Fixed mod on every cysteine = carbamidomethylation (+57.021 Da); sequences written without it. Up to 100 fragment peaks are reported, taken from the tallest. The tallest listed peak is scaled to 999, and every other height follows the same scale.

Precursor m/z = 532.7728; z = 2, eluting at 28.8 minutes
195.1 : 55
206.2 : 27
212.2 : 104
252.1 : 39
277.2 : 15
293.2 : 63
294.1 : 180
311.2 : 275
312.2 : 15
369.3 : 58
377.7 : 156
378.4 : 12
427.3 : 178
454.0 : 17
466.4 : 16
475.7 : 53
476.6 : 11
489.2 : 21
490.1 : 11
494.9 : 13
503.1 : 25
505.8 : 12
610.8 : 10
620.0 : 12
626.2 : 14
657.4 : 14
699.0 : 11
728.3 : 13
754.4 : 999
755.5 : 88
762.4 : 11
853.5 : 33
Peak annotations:
369.3 → y3 +PPR
754.4 → y6 +PQC
377.7 → y6++
853.5 → y7 +V
427.3 → y7++
475.7 → y8++ +P
212.2 → b2 +NP
311.2 → b3 +V
195.1 → b2-NH3
293.2 → b3-H2O
294.1 → b3-NH3
755.5 → y6 13C
Call: NPVPQCPPR
Confidence: 99%
PTMs: only the fixed ones
Elemental formula: C45H73N15O13S
Calculated monoisotopic mass: 1063.5233 Da
Error: +7.3 ppm
Intensity explained: 87%
Bond coverage: 4 of 8
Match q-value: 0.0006
Protein's organism: Mus musculus
Precursor neutral mass: 1063.531 Da

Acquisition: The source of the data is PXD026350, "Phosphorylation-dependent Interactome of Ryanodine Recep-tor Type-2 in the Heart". Sampled organism(s): Mus musculus. Conditions of this sample: material: heart ventricle lysate. The protein sample was treated with trypsin for digestion. Spectra from LTQ Orbitrap Discovery, fragmentation method CID. MS2 resolution: low (0.5 m/z tolerance).